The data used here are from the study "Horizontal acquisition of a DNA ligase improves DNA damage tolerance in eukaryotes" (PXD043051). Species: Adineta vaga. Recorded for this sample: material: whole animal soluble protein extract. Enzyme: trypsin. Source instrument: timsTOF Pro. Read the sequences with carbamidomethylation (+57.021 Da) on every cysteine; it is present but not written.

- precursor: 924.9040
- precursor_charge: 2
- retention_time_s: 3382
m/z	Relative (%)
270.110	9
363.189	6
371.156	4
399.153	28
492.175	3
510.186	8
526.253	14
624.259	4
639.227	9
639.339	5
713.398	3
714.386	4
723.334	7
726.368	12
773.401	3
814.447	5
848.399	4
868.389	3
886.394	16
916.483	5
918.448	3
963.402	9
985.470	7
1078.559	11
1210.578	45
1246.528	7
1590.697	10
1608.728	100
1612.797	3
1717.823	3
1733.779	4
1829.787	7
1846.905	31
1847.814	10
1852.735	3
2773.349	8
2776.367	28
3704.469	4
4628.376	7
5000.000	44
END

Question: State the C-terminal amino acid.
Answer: Lysine, K.

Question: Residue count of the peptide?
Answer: Number of residues: 16.

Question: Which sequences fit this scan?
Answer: {"[-17.0265]-QEPGDEPQVCSLYESK": "confident, 99%"}

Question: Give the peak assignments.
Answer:
ion	m/z
y3	363.189
y4	526.253
y5	639.339
y6	726.368
y7	886.394
y8	985.470
y10	1210.578
y14	1608.728
b5	510.186
b6	639.227
b9	963.402
y7-H2O	868.389
b5-H2O	492.175
int(PGD)	270.110
int(EPGD)	399.153

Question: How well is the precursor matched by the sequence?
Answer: m/z calculated: 924.9015. Resulting error: +2.8 ppm.

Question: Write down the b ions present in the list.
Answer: b5, b6 and b9.

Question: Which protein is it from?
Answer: Glutathione peroxidase (EDS130_LOCUS36936, A0A815M6Q1, Adineta ricciae), residues 124 to 139 (other genes whose proteins hold it: 4).

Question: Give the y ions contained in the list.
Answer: y3, y4, y5, y6, y7, y8, y10 and y14.